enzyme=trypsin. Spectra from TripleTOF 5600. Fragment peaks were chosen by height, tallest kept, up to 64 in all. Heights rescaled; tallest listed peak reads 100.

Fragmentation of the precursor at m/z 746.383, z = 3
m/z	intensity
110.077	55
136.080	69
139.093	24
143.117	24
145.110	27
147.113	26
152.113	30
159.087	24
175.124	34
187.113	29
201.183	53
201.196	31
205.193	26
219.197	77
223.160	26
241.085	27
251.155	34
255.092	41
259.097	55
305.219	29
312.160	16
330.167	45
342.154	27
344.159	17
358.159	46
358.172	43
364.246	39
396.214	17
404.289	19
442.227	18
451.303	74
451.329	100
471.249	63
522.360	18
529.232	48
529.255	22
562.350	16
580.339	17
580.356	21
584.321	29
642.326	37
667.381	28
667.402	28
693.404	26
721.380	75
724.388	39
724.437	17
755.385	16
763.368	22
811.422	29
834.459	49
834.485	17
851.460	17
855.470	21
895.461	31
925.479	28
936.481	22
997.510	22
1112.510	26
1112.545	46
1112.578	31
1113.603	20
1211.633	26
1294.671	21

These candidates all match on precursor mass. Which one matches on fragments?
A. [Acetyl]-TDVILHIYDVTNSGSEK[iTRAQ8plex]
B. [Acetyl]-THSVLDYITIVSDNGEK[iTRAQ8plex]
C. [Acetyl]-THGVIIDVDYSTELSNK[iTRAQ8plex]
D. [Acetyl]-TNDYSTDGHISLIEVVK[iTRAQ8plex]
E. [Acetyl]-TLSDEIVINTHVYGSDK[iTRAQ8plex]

The answer is [Acetyl]-TDVILHIYDVTNSGSEK[iTRAQ8plex], option A.

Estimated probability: 99%
Explained peaks: 241.085 is b2-H2O, 259.097 is b2, 330.167 is a3, 358.159 is b3, 471.249 is b4, 562.350 is y2-H2O, 580.356 is y2, 584.321 is b5, 667.402 is y3, 721.380 is b6, 834.485 is b7, 925.479 is y6, 1112.578 is b9, 1211.633 is b10, 1294.671 is b11-H2O